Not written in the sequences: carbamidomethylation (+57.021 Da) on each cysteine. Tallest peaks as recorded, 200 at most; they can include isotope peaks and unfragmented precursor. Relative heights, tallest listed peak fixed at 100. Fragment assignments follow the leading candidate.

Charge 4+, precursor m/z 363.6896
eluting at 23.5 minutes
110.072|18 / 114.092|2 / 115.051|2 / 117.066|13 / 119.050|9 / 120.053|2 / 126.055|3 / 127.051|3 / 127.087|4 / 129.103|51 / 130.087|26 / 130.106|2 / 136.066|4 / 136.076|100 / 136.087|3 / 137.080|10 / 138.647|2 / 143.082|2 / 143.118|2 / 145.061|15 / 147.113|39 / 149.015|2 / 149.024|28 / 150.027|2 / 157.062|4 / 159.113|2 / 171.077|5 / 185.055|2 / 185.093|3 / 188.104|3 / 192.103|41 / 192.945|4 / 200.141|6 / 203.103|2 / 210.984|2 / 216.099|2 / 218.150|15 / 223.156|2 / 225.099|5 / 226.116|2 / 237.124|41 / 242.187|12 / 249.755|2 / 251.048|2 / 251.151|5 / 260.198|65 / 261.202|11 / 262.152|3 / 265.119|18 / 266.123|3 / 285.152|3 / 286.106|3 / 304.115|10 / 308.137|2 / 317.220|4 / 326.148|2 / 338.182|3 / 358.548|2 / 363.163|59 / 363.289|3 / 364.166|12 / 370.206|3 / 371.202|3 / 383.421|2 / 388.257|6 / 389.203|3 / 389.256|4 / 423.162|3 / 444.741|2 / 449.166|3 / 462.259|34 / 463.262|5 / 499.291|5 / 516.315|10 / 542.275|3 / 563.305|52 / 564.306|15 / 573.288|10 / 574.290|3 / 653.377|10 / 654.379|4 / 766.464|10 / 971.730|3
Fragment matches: imm. H (110.072), a_2 (117.066), b_2-H2O (127.051), y_1-H2O (129.103), y_1-NH3 (130.087), y_1-H2O iso1 (130.106), b_2 (145.061), y_1 (147.113), y_3^2+ (159.113), y_2-H2O (200.141), y_2 (218.150), int(SN(deam)T-H2O) (286.106), int(SN(deam)T) (304.115), int(TSH-H2O) (308.137), y_3 (317.220), int(TSH) (326.148), int(SHL) (338.182), y_4 (388.257), y_5-NH3 (499.291), y_5 (516.315), y_6 (653.377), y_6 iso1 (654.379), y_7 (766.464)
Candidate sequences: {"GSN(deam)TTSHLHQAVAK": "possible, 60%", "GSNTTSHLHQAVAK via the M+1 peak": "unlikely, 25%"}
The extra dalton could be deamidation or an isotope peak.
From protein: Cytochrome b-c1 complex subunit 2, mitochondrial (UQCRC2, P22695)
Taxon: Homo sapiens
Observed mass: 1450.729 Da

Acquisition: The sample analysed here came from Homo sapiens. Proteins were proteolysed with trypsin. Dissociation method: HCD.